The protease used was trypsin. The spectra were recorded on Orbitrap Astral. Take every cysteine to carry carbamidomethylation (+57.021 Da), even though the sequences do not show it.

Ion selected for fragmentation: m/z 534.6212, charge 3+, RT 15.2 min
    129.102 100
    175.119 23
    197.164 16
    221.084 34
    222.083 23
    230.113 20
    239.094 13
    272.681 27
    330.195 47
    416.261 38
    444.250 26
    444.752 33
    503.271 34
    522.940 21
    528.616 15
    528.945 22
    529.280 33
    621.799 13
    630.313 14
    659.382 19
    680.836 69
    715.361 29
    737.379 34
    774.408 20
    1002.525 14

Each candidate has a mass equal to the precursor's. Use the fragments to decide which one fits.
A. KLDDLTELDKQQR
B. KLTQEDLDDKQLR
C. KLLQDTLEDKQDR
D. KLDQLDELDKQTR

B
The matched b and y ions number 3 for A, 12 for B, 3 for C and 3 for D.

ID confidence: firm, 99%
Interpreted peaks: 175.119 -> y1, 230.113 -> internal-TQ, 272.681 -> y4++, 330.195 -> y5++, 416.261 -> y3, 444.250 -> y7++, 528.616 -> precursor-H2O+++, 528.945 -> precursor-NH3+++, 529.280 -> precursor-NH3+++ iso1, 621.799 -> y10-NH3++, 630.313 -> y10++, 659.382 -> y5, 680.836 -> y11++, 715.361 -> b6, 737.379 -> y12++, 774.408 -> y6, 1002.525 -> y8